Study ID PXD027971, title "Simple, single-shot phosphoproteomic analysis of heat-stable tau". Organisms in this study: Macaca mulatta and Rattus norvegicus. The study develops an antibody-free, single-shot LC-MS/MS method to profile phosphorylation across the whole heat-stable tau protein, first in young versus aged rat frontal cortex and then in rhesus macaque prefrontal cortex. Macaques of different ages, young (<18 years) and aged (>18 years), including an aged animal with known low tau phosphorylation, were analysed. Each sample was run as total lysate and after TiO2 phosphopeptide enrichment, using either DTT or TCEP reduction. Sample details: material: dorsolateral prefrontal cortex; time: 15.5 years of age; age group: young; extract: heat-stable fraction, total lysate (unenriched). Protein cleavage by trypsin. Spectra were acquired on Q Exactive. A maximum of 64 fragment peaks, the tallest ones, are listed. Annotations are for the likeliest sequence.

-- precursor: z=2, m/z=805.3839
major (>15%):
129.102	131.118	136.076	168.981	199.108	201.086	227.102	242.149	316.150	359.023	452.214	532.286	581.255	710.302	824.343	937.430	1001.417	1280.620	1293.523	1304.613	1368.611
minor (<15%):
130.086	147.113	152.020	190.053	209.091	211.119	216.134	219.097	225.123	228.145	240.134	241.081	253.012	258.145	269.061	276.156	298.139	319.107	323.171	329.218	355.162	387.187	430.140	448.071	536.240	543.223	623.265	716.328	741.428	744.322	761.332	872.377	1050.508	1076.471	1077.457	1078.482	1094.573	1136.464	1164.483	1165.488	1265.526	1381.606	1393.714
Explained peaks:
y1-H2O 129.102
y1-NH3 130.086
y1 147.113
b2-NH3 225.123
b2 242.149
y2-H2O 258.145
y2 276.156
internal GNM[Oxidation] 319.107
y3-H2O 387.187
y4 536.240
b5-NH3 543.223
y5 623.265
y6 710.302
y7 824.343
y8 937.430
y9 1050.508
y12-CH4SO 1304.613
y12 1368.611
Hits:
* LQGNM[Oxidation]LLNSSMEEK | 0.99
Elemental formula: C65H112N18O25S2
Error: +2.8 ppm
Explained intensity: 25%
Cleavages seen: 9 of 13
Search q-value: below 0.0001
Precursor neutral mass: 1608.753 Da
Stretches of unproven order: L1-Q2, G3-M5, M11-E12